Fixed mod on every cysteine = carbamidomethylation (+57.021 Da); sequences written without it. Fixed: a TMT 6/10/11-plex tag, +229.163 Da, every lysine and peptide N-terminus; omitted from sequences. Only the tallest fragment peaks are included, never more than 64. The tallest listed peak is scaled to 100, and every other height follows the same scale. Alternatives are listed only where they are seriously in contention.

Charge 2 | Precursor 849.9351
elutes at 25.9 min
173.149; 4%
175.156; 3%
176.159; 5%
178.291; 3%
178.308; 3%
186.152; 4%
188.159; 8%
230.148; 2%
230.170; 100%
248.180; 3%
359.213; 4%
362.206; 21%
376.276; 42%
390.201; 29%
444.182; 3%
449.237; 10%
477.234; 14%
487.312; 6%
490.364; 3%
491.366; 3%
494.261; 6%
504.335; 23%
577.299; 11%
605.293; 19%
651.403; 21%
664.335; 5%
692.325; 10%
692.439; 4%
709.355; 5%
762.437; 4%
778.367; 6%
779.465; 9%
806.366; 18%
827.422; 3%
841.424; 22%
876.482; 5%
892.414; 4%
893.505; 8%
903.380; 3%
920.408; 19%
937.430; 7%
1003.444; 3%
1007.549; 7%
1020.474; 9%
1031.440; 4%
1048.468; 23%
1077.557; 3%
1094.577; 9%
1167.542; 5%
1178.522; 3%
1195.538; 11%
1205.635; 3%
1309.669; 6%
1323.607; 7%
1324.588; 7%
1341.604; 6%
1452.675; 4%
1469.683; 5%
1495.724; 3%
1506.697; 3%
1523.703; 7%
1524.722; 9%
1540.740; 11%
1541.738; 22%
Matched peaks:
- tag ion, 230.170
- y1, 376.276
- b1, 390.201
- b7, 1048.468
- y2, 504.335
- prec-NH3++, 841.424
- y3, 651.403
- a1, 362.206
- b6, 920.408
- b3, 605.293
- b5, 806.366
- b2, 477.234
- b8, 1195.538
- a3, 577.299
- a2, 449.237
- b4, 692.325
- y7, 1094.577
- a7, 1020.474
- y4, 779.465
- y5, 893.505
- y6, 1007.549
- b9, 1323.607
- y9, 1309.669
- y2-NH3, 487.312
- a5, 778.367
- y5-NH3, 876.482
- a8, 1167.542
- a6, 892.414
- b7-NH3, 1031.440
- y4-NH3, 762.437
- QSNN internal, 444.182
- b6-NH3, 903.380
- y7-NH3, 1077.557
Best candidate: CSQSNNQFQK, very strong
PTMs: only the fixed ones
Monoisotopic mass: 1697.8561 Da
Precursor mass error: -0.3 ppm
Stretches of unproven order: none

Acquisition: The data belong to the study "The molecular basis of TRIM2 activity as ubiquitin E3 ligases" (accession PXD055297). Species in the dataset: Homo sapiens and Mus musculus. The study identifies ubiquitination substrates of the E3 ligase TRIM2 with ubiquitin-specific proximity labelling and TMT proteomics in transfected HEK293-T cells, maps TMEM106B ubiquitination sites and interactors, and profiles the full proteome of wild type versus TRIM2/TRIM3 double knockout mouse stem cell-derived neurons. Sample details: method: TMT isobaric labelling, high pH reversed-phase fractionation, nanoLC-MS/MS DDA; fraction: fraction 11. Proteolytic enzyme: trypsin. The data were collected using HCD fragmentation.